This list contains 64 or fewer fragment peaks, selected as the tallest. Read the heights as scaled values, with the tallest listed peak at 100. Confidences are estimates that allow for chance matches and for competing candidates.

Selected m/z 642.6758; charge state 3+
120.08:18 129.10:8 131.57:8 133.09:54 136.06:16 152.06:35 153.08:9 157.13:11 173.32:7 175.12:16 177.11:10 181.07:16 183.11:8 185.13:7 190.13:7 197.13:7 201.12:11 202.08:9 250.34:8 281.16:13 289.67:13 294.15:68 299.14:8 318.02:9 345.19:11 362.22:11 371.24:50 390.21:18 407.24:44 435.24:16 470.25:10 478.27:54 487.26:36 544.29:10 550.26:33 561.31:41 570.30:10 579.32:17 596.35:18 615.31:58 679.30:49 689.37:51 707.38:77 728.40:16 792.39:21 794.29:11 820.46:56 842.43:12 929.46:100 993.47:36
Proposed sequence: [+43.0058]-HLIATQLLSNLEDIM[+15.9949]R
How sure: strong
Other contenders: n/a
Modifications: carbamylation on the N-terminus and oxidation on M15
Formula: C82H140N24O27S
Mass error: +0.8 ppm
Matched intensity: 64%
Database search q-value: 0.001
Ions assigned:
153.08 a1
157.13 internal IA-CO
175.12 y1
181.07 b1
183.11 internal LS-H2O
185.13 internal IA
201.12 internal LS
202.08 internal SN
281.16 b5-H2O++
294.15 b2
345.19 b6-H2O++
371.24 y3-CH4SO
407.24 b3
435.24 y3
478.27 b4
550.26 y4
561.31 b5-H2O
579.32 b5
615.31 y5-CH4SO
679.30 y5
689.37 b6-H2O
707.38 b6
792.39 y6
820.46 b7
842.43 y7-CH4SO
993.47 y8

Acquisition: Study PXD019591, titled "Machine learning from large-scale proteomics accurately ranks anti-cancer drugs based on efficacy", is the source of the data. Sample species: Homo sapiens. Enzyme: trypsin. The experiment used Q Exactive Plus as its mass spectrometer.